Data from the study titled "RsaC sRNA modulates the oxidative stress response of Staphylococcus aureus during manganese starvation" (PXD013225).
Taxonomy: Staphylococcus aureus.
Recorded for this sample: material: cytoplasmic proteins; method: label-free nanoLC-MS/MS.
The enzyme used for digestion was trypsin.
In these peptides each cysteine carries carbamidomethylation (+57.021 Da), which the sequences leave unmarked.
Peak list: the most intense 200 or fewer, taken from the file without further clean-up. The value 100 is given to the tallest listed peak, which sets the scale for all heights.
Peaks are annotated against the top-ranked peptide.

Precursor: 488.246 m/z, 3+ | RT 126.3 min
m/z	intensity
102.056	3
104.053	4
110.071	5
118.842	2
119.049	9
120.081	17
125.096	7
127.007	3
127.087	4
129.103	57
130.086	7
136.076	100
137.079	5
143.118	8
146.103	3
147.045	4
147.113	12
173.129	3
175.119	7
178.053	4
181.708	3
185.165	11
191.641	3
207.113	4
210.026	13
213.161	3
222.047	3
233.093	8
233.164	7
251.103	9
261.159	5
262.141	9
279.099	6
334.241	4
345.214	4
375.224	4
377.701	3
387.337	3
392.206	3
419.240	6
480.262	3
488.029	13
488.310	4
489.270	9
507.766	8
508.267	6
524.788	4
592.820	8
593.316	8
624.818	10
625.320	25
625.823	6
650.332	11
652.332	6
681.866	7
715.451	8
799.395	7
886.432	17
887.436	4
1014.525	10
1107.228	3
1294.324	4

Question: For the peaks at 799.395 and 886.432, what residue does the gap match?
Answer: A residue mass of 87.032, that of serine (S), matches the observed gap of 87.037.

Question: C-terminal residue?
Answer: K, lysine.

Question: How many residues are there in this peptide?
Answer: 12 residues.

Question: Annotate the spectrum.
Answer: 120.081 immonium F | 129.103 y1-H2O | 130.086 y1-NH3 | 136.076 immonium Y | 137.079 immonium Y+i | 147.113 y1 | 251.103 a2 | 262.141 y2 | 279.099 b2 | 375.224 y3 | 507.766 y8^2 | 508.267 y8^2+i | 592.820 y10^2 | 650.332 y11^2 | 652.332 y5 | 799.395 y6 | 886.432 y7 | 887.436 y7+i | 1014.525 y8

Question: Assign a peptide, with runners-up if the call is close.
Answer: YDGIKSFYNLDK [0.99]

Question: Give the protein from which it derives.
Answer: Enolase (eno, O69174), residues 423 to 434.

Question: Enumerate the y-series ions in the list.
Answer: y1, y2, y3, y5, y6, y7, y8, y10 and y11.

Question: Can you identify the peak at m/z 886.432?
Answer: Ion: y7. m/z: 886.432. Corresponds to the last 7 residues (SFYNLDK), charge 1+.